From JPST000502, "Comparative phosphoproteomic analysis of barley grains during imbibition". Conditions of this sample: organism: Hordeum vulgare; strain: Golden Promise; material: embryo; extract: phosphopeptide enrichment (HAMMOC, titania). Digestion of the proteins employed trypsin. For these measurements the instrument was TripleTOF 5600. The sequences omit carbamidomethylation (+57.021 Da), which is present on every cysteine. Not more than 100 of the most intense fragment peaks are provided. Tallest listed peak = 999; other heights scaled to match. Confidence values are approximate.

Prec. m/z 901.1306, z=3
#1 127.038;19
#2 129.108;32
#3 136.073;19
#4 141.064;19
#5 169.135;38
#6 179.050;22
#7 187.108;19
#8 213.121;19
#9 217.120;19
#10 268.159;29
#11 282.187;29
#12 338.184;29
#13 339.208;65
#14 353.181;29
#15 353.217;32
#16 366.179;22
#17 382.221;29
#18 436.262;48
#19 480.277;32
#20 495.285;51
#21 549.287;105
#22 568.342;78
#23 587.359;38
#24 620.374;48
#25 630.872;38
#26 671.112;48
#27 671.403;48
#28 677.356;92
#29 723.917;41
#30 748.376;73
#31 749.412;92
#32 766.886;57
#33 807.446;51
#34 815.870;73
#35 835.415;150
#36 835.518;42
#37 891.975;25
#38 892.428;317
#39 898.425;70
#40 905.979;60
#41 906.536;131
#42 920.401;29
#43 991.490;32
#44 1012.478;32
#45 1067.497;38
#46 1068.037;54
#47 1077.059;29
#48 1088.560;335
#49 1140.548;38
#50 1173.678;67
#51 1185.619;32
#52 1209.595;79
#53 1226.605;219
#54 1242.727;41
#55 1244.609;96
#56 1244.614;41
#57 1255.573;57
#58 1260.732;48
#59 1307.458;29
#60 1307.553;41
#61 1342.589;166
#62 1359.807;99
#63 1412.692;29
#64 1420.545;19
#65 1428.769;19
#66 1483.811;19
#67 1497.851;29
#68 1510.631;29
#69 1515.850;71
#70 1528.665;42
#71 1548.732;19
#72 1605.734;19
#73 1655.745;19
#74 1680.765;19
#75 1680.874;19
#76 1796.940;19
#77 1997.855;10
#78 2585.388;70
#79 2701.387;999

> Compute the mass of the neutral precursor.
In daltons, 2700.370, from (m/z − 1.00728) × 3.

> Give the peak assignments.
internal SV (187.11), internal PIAA (353.22), y7-NH3²⁺ (366.18), b5-NH3 (480.28), y5 (549.29), b6 (568.34), b13²⁺ (587.36), b14²⁺ (630.87), b15-H2O²⁺ (671.40), y6 (677.36), b16²⁺ (723.92), y7 (748.38), y8 (835.42), b9 (835.52), y9 (892.43), y18²⁺ (898.43), b10 (906.54), y10 (991.49), b23-H2O²⁺ (1068.04), b23²⁺ (1077.06), y11 (1088.56), b13 (1173.68), b14-H2O (1242.73), y13-H3PO4 (1244.61), y12 (1255.57), b14 (1260.73), y13 (1342.59), b15 (1359.81), b17-H3PO4 (1515.85), y15 (1528.67), y17-H2O (1680.77), precursor (2701.39)

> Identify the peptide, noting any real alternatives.
  SKPIAAPVAAPVASVSS(+79.97)PVGSAQSDSLK (very strong, 98%)

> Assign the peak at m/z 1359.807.
The m/z 1359.807 peak is b15, meaning the first 15 residues (SKPIAAPVAAPVASV), charge 1+.

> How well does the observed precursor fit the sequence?
The calculated m/z equals 901.1318; accordingly, the error equals -1.3 ppm.

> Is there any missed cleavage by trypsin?
Missed cleavages: none.

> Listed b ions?
b6, b9, b10, b13, b14, b15, b16 and b23.